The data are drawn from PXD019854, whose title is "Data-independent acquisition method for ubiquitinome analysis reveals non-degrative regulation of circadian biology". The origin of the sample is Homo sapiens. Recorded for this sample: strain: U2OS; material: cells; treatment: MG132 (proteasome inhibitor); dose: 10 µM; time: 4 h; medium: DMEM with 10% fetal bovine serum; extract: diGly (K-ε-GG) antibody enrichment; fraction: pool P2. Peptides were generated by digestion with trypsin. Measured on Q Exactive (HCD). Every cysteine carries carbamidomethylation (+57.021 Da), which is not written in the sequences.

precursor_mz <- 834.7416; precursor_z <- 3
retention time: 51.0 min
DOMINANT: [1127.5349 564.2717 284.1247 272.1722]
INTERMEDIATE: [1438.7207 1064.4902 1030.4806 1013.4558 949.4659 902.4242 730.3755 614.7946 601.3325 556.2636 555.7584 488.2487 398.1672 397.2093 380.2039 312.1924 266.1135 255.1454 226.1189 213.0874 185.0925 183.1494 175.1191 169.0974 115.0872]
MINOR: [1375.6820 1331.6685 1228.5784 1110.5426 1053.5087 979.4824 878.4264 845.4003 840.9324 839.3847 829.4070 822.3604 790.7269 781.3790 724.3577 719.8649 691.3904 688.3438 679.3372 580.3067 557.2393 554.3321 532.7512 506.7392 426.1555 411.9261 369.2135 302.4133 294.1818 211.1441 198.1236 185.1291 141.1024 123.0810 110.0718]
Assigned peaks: 110.0718 [H immonium], 141.1024 [internal PA-CO], 169.0974 [internal PA], 175.1191 [y1], 183.1494 [internal PL-CO], 185.0925 [a2], 185.1291 [internal AL], 198.1236 [internal PQ-CO], 211.1441 [internal PL], 213.0874 [b2], 226.1189 [internal PQ], 255.1454 [y2-NH3], 266.1135 [b3-H2O], 272.1722 [y2], 284.1247 [b3], 294.1818 [internal PLT-H2O], 312.1924 [internal PLT], 369.2135 [a4], 380.2039 [internal HK[GG]], 397.2093 [b4], 398.1672 [internal PQGD], 426.1555 [internal CQH], 488.2487 [y4], 506.7392 [y9-H2O++], 532.7512 [b8++], 554.3321 [internal K[GG]PLT], 555.7584 [y10-NH3++], 556.2636 [y10-NH3++ M+1], 557.2393 [b5], 564.2717 [y10++], 601.3325 [y5], 614.7946 [y11++], 679.3372 [b11-H2O++], 688.3438 [b11++], 719.8649 [y13++], 730.3755 [y6], 822.3604 [b7], 829.4070 [b14++], 840.9324 [y14++], 845.4003 [y7], 902.4242 [y8], 1013.4558 [y9-NH3], 1030.4806 [y9], 1053.5087 [y17++], 1064.4902 [b8], 1127.5349 [y10], 1228.5784 [y11], 1375.6820 [b11], 1438.7207 [y13]
Top hit: DPALCQHK[GG]PLTPQGDELSEPR, 0.99
PTMs: a diglycine remnant of ubiquitin on K8
Calculated monoisotopic mass: 2501.1969 Da
Precursor error: +2.4 ppm
Share of listed intensity explained: 89%
Backbone bonds with an ion: 16 of 20
From protein: Ubiquitin carboxyl-terminal hydrolase 32 (USP32, Q8NFA0)
Residues: 1316-1336
Organism: Homo sapiens
Measured neutral mass: 2501.203 Da
Residues the ladder does not order: D1-P2, Q6-H7, P9-L10, S18-E19